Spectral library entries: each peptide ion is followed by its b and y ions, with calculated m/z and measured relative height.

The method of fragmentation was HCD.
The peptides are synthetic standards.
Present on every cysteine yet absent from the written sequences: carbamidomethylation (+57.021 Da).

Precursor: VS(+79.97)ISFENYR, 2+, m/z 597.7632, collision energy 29
175.1190|30 y1; 267.0740|70 b2; 338.1823|30 y2;
364.6718|20 y5^2+; 408.1878|50 y6^2+; 452.2252|120 y3;
581.2678|240 y4; 728.3362|350 y5; 815.3682|1000 y6;
928.4523|190 y7; 1095.4507|60 y8

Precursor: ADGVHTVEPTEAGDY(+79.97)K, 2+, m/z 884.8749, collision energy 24
147.1128|10 y1; 343.1612|20 b4; 390.1425|300 y2;
480.2201|250 b5; 505.1694|20 y3; 562.1909|120 y4;
581.2678|220 b6; 633.2280|170 y5; 680.3362|270 b7;
713.7980|610 y12^2+; 762.2706|20 y6; 763.3322|20 y13^2+;
791.8429|1000 y14^2+; 809.3788|400 b8; 811.8221|60 b15^2+;
849.3564|20 y15^2+; 960.3710|500 y8; 1007.4792|20 b10;
1089.4136|300 y9; 1136.5219|120 b11; 1188.4821|210 y10;
1207.5590|90 b12; 1289.5297|300 y11; 1379.6074|180 b14;
1426.5886|50 y12

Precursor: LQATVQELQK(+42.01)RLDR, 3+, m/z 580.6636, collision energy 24
242.1499|140 b2; 313.1870|30 b3; 550.3146|10 y8^2+;
614.3439|80 y9^2+; 663.8781|60 y10^2+; 714.4019|190 y11^2+;
749.9205|1000 y12^2+; 813.9497|90 y13^2+